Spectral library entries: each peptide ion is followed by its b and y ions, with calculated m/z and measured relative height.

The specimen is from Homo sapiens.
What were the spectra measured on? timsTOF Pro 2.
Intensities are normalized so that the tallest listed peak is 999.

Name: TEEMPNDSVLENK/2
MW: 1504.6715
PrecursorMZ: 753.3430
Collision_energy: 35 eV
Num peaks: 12
360.14 550 b3
390.20 606 y3
491.18 999 b4
503.28 595 y4
602.35 449 y5
702.28 662 b6
918.45 887 y8
1003.40 258 b9
1015.51 123 y9
1116.49 247 b10
1146.55 270 y10
1275.59 517 y11

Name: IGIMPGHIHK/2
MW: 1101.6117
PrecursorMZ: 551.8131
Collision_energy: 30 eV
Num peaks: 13
284.17 189 y2
284.20 318 b3
415.24 129 b4
534.31 27 y4
569.31 140 b6
591.34 159 y5
688.39 999 y6
706.37 104 b7
819.43 269 y7
819.45 170 b8
932.51 145 y8
956.51 107 b9
989.53 360 y9

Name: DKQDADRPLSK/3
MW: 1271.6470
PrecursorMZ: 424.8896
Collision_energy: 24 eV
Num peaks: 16
234.14 423 y2
372.19 168 b3
393.73 428 y7^2
415.19 443 b7^2
444.28 464 y4
451.24 454 y8^2
463.72 438 b8^2
487.21 153 b4
515.27 999 y9^2
520.26 535 b9^2
563.78 443 b10^2
600.38 189 y5
673.28 408 b6
715.41 341 y6
786.45 214 y7
901.47 459 y8

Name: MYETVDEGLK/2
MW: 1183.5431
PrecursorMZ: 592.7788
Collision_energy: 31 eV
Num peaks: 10
295.11 314 b2
317.22 333 y3
424.15 270 b3
446.26 157 y4
525.20 452 b4
561.29 289 y5
660.36 163 y6
761.40 999 y7
890.45 496 y8
1053.51 258 y9

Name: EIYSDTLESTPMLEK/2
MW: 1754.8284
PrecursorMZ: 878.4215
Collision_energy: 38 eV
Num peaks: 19
243.13 552 b2
389.24 422 y3
406.20 894 b3
493.23 926 b4
520.28 366 y4
608.26 544 b5
617.33 999 y5
709.30 763 b6
718.38 447 y6
805.41 422 y7
822.39 349 b7
934.46 739 y8
951.43 569 b8
1038.46 349 b9
1047.54 382 y9
1148.59 260 y10
1263.61 187 y11
1350.65 260 y12
1513.71 211 y13

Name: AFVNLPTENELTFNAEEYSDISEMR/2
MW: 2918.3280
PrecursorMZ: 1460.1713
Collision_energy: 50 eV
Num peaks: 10
522.23 291 y4
545.31 999 b5
635.32 213 y5
743.41 204 b7
750.35 437 y6
837.38 446 y7
1000.44 252 y8
1115.54 378 b10
1228.62 475 b11
1691.72 97 y14

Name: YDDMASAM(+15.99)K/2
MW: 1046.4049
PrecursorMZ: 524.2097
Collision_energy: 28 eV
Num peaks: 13
279.10 155 b2
294.15 255 y2
365.19 183 y3
394.12 670 b3
452.22 721 y4
523.25 627 y5
525.16 258 b4
596.20 112 b5
654.29 438 y6
754.27 120 b7
769.32 999 y7
884.35 796 y8
901.31 69 b8

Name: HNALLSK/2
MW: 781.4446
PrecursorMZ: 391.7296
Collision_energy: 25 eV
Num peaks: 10
234.14 442 y2
252.11 331 b2
323.15 350 b3
347.23 456 y3
436.23 999 b4
460.31 253 y4
531.35 170 y5
549.31 336 b5
636.35 267 b6
645.39 516 y6